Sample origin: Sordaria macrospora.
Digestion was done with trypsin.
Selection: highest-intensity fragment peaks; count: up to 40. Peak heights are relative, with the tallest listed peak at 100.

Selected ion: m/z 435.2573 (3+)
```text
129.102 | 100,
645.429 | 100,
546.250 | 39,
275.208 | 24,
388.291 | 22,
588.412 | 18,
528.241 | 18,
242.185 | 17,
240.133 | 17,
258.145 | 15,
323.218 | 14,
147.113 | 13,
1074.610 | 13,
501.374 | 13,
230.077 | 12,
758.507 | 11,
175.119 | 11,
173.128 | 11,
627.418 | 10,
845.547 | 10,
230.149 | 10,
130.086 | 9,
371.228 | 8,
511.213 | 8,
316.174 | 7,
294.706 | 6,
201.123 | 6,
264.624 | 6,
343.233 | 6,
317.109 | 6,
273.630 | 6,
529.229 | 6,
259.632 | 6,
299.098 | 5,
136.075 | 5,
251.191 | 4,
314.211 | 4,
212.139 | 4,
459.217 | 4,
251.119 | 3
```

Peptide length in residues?
A total of 12 residues.

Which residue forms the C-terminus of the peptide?
Lysine, symbol K.

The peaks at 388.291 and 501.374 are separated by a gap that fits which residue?
The step is 113.083; leucine or isoleucine (L/I) has residue mass 113.084 and matches it.

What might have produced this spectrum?
TKNDSLGSLLKK
Conf.: 99%

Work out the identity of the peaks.
129.102: y1-H2O | 645.429: y6 | 546.250: b5 | 275.208: y2 | 388.291: y3 | 588.412: y5 | 528.241: b5-H2O | 242.185: int. LK | 240.133: int. SLG-H2O | 258.145: int. SLG | 323.218: y6^2+ | 147.113: y1 | 1074.610: y10 | 501.374: y4 | 230.077: int. ND | 758.507: y7 | 173.128: int. SL-CO | 627.418: y6-H2O | 845.547: y8 | 230.149: b2 | 130.086: y1-NH3 | 371.228: int. LGSL | 294.706: y5^2+ | 201.123: int. SL | 264.624: b5-H2O^2+ | 317.109: int. NDS | 273.630: b5^2+ | 529.229: b5-NH3 | 299.098: int. NDS-H2O | 251.191: y4^2+ | 314.211: y6-H2O^2+ | 212.139: b2-H2O | 459.217: b4

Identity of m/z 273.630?
The ion observed at m/z 273.630 is b5^2+. It represents the first 5 residues (TKNDS), charge 2+.